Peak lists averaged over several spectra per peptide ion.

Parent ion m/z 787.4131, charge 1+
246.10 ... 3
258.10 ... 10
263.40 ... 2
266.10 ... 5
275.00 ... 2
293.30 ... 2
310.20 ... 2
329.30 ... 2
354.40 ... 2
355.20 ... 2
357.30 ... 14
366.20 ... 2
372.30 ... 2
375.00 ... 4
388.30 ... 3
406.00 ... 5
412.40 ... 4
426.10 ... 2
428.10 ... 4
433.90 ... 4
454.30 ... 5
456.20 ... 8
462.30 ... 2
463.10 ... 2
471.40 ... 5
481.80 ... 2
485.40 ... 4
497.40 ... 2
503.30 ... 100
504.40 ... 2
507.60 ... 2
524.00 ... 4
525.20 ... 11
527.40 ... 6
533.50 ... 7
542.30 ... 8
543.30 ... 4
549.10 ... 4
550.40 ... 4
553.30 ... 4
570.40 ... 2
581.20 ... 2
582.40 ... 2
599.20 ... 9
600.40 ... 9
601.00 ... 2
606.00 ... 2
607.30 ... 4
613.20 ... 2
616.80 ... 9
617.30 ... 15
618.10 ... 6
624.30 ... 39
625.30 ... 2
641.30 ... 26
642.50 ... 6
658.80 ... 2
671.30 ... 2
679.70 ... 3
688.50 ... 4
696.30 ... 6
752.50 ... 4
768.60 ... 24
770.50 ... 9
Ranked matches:
1. VANPC(cam)VK, confident
Molecular formula: C33H58N10O10S
Calculated monoisotopic mass: 786.4058 Da
Backbone bonds with an ion: 3 of 6
Source protein: Antithrombin-III (SERPINC1, P01008)
Position in protein: 458-464
Order not fixed by the main ion series: V1-A2, P4-V6
Fragment assignments:
503.30,y4
624.30,b6-NH3
641.30,b6
617.30,y5
625.30,b6-NH3 isotope
504.40,y4 isotope

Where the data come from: Sample species: Homo sapiens. The fragmentation method was CID. Expect fragment mass errors of up to 0.5 m/z.